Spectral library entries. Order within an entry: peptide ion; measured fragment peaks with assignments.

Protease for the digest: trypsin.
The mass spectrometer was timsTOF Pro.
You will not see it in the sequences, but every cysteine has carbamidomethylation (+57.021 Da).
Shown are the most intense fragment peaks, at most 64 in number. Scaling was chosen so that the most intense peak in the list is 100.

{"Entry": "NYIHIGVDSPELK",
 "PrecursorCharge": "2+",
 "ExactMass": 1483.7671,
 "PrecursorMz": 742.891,
 "mz_array": [250.119, 251.148, 260.199, 278.113, 320.123, 344.203, 373.195, 391.200, 391.219, 414.216, 418.205, 427.222, 442.208, 442.271, 468.287, 483.236, 486.293, 500.261, 522.267, 528.256, 547.798, 573.322, 575.322, 577.765, 604.336, 604.354, 609.292, 609.332, 634.810, 635.354, 641.339, 676.872, 688.353, 691.359, 698.335, 698.351, 722.372, 787.422, 797.427, 811.416, 826.427, 835.396, 844.439, 896.423, 912.455, 948.473, 957.523, 959.596, 968.521, 981.471, 982.475, 999.499, 1000.489, 1047.460, 1094.581, 1160.537, 1198.592, 1207.663, 1225.595, 1226.586, 1295.704, 1336.691, 1466.742, 1484.773],
 "intensity_array": [15, 7, 5, 5, 3, 3, 6, 20, 3, 3, 3, 4, 3, 3, 3, 5, 29, 16, 16, 69, 33, 22, 4, 4, 13, 4, 5, 5, 3, 4, 36, 3, 18, 8, 14, 13, 6, 10, 10, 4, 6, 19, 100, 3, 16, 4, 39, 3, 3, 4, 12, 11, 9, 4, 64, 3, 4, 8, 5, 13, 3, 8, 16, 81],
 "label": ["a2", "IH internal", "y2", "b2", "", "", "", "b3", "", "y8-NH3++", "", "", "", "", "y4-H2O", "", "y4", "a4", "", "b4", "y10++", "y5", "", "", "y11++", "", "", "", "", "", "b5", "y12-H2O++", "y6", "", "", "b6", "", "y7", "b7", "", "y8-H2O", "", "y8", "", "b8", "", "y9", "", "", "b9-H2O", "b9-NH3", "b9", "", "", "y10", "", "", "y11", "b11", "", "", "", "", "precursor"]}
Estimated probability: 0.99

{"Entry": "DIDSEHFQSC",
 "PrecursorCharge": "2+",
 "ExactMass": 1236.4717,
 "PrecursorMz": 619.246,
 "mz_array": [201.126, 248.071, 250.030, 285.135, 354.139, 358.651, 363.169, 382.079, 393.166, 413.190, 431.177, 441.173, 469.169, 478.180, 484.204, 501.209, 511.203, 518.246, 542.213, 578.240, 588.239, 589.222, 615.250, 616.235, 629.265, 633.262, 661.234, 669.284, 678.266, 682.351, 697.277, 698.300, 716.301, 726.285, 727.267, 729.326, 744.296, 787.303, 790.285, 802.324, 807.308, 813.310, 815.311, 815.344, 826.335, 831.324, 831.349, 844.316, 844.342, 845.375, 846.354, 858.382, 861.376, 863.375, 894.336, 928.415, 945.408, 972.399, 972.430, 973.458, 991.346, 1009.366, 1023.451, 1041.433],
 "intensity_array": [7, 5, 4, 9, 21, 6, 5, 5, 6, 5, 7, 32, 48, 4, 5, 13, 5, 5, 7, 6, 22, 6, 5, 70, 16, 13, 16, 31, 28, 5, 47, 9, 11, 10, 15, 5, 53, 5, 6, 8, 14, 13, 9, 10, 5, 36, 8, 4, 22, 7, 9, 6, 18, 5, 18, 7, 11, 27, 7, 5, 54, 100, 6, 10],
 "label": ["a2", "y2-H2O", "", "", "SEH internal", "", "FQS internal", "", "", "HFQ internal", "b4", "", "DSEH internal", "", "", "SEHF internal", "", "", "b5-H2O", "", "", "", "", "", "", "", "y5-NH3", "a6", "y5", "", "b6", "", "", "", "", "", "", "", "y6-NH3", "", "y6", "", "", "", "b7-H2O", "", "", "", "b7", "", "", "", "", "", "y7", "", "", "b8", "", "", "y8-H2O", "y8", "", "b9-H2O"]}
Estimated probability: 0.99

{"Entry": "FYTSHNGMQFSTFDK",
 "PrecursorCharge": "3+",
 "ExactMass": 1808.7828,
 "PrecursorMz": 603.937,
 "mz_array": [231.114, 262.140, 283.148, 355.624, 375.444, 392.105, 409.214, 411.220, 413.957, 415.162, 423.688, 431.169, 435.369, 440.177, 463.068, 463.230, 469.184, 470.219, 489.204, 513.119, 515.152, 527.201, 544.240, 544.720, 546.980, 552.253, 576.244, 579.287, 593.214, 597.287, 597.924, 612.248, 628.247, 656.291, 670.928, 673.216, 695.263, 699.805, 717.289, 719.317, 726.348, 739.274, 741.334, 744.358, 747.830, 756.306, 763.318, 793.323, 807.322, 807.357, 812.864, 822.848, 827.358, 869.358, 872.409, 903.380, 938.383, 990.391, 1018.436, 1060.486, 1109.480, 1136.460, 1174.504, 1499.651],
 "intensity_array": [20, 29, 43, 21, 16, 23, 22, 22, 20, 22, 15, 16, 25, 21, 20, 20, 19, 19, 17, 17, 17, 18, 17, 20, 17, 16, 27, 16, 19, 80, 25, 16, 33, 55, 27, 20, 34, 33, 20, 18, 25, 18, 19, 92, 18, 36, 21, 18, 21, 28, 16, 26, 16, 19, 27, 84, 27, 16, 17, 30, 19, 16, 38, 100],
 "label": ["", "y2", "a2", "", "", "", "y3", "", "", "", "", "NGMQ internal", "", "", "", "", "", "", "", "", "", "", "", "", "", "", "", "y5-H2O", "", "y5", "precursor-H2O+++", "", "", "y11++", "", "", "", "y12++", "", "", "y6-H2O", "", "y13-H2O++", "y6", "", "", "", "", "", "b7", "", "y14-H2O++", "", "", "y7", "", "b8", "", "", "y9", "", "", "y10", "y13"]}
Estimated probability: 0.99

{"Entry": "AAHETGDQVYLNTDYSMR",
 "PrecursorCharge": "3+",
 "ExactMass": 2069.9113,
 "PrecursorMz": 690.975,
 "mz_array": [350.161, 354.163, 367.126, 391.198, 393.193, 397.165, 405.669, 409.182, 433.873, 444.191, 472.414, 476.176, 514.233, 522.201, 539.247, 540.231, 556.253, 557.277, 558.260, 577.256, 626.391, 631.089, 631.554, 635.756, 637.246, 642.529, 647.971, 664.262, 669.635, 671.285, 682.280, 686.560, 692.643, 694.297, 699.306, 731.316, 755.309, 766.347, 768.329, 772.327, 774.828, 781.337, 783.318, 810.334, 838.358, 855.822, 867.368, 868.872, 869.339, 881.406, 886.370, 886.407, 892.400, 909.406, 929.914, 981.437, 983.441, 999.456, 999.487, 1011.421, 1044.484, 1072.463, 1162.506, 1249.503],
 "intensity_array": [7, 7, 6, 11, 7, 9, 9, 10, 6, 6, 6, 8, 7, 6, 6, 11, 50, 13, 10, 16, 6, 7, 10, 6, 7, 7, 8, 6, 7, 14, 39, 7, 7, 6, 25, 6, 8, 8, 6, 37, 6, 10, 11, 100, 8, 7, 19, 6, 20, 9, 99, 18, 6, 96, 6, 12, 7, 69, 7, 7, 9, 12, 31, 6],
 "label": ["", "", "", "QVY internal", "y3", "b8-NH3++", "b8++", "b4", "", "", "", "", "", "", "", "", "y4", "", "", "", "", "", "", "", "", "", "", "b7-H2O", "", "y5", "b7", "", "", "", "", "", "y6-NH3", "", "", "y6", "", "y13++", "", "b8", "", "", "", "", "y7-NH3", "a9", "y7", "", "", "b9", "", "y8-H2O", "", "y8", "", "", "", "b10", "y9", ""]}
Estimated probability: 0.99